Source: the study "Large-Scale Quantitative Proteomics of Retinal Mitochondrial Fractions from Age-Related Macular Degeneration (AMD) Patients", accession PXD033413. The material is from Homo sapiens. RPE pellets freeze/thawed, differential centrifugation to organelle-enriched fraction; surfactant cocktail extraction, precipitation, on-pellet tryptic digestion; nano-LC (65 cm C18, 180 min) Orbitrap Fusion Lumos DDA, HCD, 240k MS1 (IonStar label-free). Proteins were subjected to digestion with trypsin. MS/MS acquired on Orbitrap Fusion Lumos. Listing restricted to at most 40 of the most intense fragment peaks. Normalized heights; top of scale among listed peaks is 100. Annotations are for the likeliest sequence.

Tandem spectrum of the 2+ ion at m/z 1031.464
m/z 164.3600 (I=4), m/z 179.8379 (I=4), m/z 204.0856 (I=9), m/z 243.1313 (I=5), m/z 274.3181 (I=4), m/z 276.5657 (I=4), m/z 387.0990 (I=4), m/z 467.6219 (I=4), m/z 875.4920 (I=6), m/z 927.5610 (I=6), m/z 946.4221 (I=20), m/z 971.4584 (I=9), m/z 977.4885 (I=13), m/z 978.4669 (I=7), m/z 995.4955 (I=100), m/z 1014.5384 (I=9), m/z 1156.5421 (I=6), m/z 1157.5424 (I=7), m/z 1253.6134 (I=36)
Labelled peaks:
- 946.4221: y8
- 1156.5421: y10 +PL
- 1253.6134: y11 +P
- 243.1313: b2 +IE
- 1157.5424: y10 M+1
Possible peptides:
- IEQC(+57.02)DYPPLPGEHYSEK (very likely)
Elemental formula: C91H132N22O31S | Source protein: Serine/threonine-protein kinase Nek6 (NEK6, Q9HC98) | Observed mass: 2060.913 Da | Residues whose order the peaks leave open: I1-E2, Q3-Y6, P8-L9, P10-K17